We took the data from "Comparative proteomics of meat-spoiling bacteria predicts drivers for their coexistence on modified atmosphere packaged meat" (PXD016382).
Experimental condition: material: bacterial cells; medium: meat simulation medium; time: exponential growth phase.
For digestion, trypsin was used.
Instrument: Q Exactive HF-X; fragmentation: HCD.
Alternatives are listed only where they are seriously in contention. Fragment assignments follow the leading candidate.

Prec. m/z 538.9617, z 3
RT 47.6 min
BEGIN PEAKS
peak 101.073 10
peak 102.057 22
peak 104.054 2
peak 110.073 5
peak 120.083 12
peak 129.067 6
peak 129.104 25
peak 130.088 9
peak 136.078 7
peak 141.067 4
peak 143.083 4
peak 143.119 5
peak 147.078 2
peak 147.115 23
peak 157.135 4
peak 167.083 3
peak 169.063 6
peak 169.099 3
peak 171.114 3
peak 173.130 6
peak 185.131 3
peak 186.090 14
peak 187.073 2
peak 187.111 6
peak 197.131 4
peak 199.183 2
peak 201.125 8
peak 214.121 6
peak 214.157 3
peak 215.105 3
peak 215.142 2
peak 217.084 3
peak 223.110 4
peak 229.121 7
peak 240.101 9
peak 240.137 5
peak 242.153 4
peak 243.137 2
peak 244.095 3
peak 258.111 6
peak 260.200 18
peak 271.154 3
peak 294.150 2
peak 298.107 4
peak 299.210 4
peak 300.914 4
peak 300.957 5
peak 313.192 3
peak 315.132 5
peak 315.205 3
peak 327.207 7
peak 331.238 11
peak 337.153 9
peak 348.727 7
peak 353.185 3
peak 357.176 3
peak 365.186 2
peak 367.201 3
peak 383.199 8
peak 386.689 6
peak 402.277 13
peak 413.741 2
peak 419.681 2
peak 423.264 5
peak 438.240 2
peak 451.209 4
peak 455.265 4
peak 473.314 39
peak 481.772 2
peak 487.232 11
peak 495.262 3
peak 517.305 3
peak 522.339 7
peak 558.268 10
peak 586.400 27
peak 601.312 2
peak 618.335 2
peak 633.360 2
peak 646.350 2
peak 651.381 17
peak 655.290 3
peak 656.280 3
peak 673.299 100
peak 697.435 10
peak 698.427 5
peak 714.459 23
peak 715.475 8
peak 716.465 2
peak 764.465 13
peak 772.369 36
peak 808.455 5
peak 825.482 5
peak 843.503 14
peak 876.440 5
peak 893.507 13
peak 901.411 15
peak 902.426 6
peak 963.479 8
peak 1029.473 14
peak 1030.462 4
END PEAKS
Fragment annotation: 673.299 = b6; 473.314 = y5; 772.369 = b7; 586.400 = y6; 129.104 = y1-H2O; 147.115 = y1; 714.459 = y7; 102.057 = immonium E; 260.200 = y2; 901.411 = b8; 1029.473 = b9; 843.503 = y8; 402.277 = y4; 487.232 = b4; 331.238 = y3; 697.435 = y7-NH3; 558.268 = b5; 101.073 = immonium Q; 240.101 = int(EQ-H2O); 130.088 = y1-NH3; 337.153 = b6 2+; 201.125 = int(VE-CO); 229.121 = int(VE); 327.207 = int(IAAA); 214.121 = int(AAA); 386.689 = b7 2+; 258.111 = int(EQ); 187.111 = int(DV-CO); 242.153 = int(QI); 451.209 = b8 2+; 143.083 = int(AA); 157.135 = int(IA-CO); 215.105 = int(DV); 271.154 = b2; 217.084 = int(SE); 185.131 = int(IA); 313.192 = int(QIA); 214.157 = int(QI-CO); 655.290 = b6-H2O; 187.073 = int(AD); 413.741 = y8-NH3 2+
Shortlist: {"NRSEADVEQIAAALK": "99%"}
Elemental formula: C67H115N21O25
Precursor error: +16.1 ppm
Matched intensity: 65%
Cleavages seen: 12 of 14
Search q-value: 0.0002
Protein: FadR family transcriptional regulator (CKN69_03040, A0A2R8A4G6)
Location: 112-126
Probable second peptide in the scan: ANELEVYLK (2+, m/z 539.80): 186.090 = b2; 315.132 = b3; 423.264 = y3; 522.339 = y4; 651.381 = y5; 764.465 = y6; 893.507 = y7